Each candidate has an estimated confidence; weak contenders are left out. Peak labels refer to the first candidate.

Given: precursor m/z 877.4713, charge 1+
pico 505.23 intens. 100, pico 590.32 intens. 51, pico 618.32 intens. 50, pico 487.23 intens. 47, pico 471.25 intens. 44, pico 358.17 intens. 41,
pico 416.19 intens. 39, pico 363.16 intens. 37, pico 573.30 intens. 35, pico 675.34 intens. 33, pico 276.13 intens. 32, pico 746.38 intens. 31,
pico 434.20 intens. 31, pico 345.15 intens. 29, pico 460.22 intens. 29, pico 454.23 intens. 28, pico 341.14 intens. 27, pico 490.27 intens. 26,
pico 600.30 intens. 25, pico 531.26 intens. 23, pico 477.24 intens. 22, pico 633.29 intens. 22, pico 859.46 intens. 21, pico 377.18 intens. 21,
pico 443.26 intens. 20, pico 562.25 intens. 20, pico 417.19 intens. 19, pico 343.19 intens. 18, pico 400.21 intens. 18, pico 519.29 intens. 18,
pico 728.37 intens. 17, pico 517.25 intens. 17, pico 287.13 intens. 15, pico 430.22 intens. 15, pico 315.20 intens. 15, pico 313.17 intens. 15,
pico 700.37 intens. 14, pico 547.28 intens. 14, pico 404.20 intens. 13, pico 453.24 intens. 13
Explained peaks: b2 +FQ = 276.13, b3 +S = 363.16, b4 +A = 434.20, b5 +A = 505.23, b6 +I = 618.32, b7 +G = 675.34, b8 +A = 746.38, b4-18 = 416.19, b5-18 = 487.23, b6-18 = 600.30, b8-18 = 728.37, a5 = 477.24, a6 = 590.32, precursor-18 = 859.46, int. QSA = 287.13, int. SAAI = 343.19, int. QSAA = 358.17, b4-18 M+1 = 417.19
Peptide call: FQSAAIGAL (0.95)
Modified residues: none | Precursor mass error: -7.4 ppm | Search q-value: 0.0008 | Order not shown by the fragments: F1-Q2

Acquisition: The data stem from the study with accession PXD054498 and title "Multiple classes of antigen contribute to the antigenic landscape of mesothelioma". The biological source of the sample is Homo sapiens. The sample: material: pleural effusion cells; clinical group: epithelioid malignant pleural mesothelioma; extract: HLA class I peptides (W6/32 immunoprecipitation). Note that the peptides were measured with no protease digestion. These spectra were measured on Bruker Daltonics timsTOF series.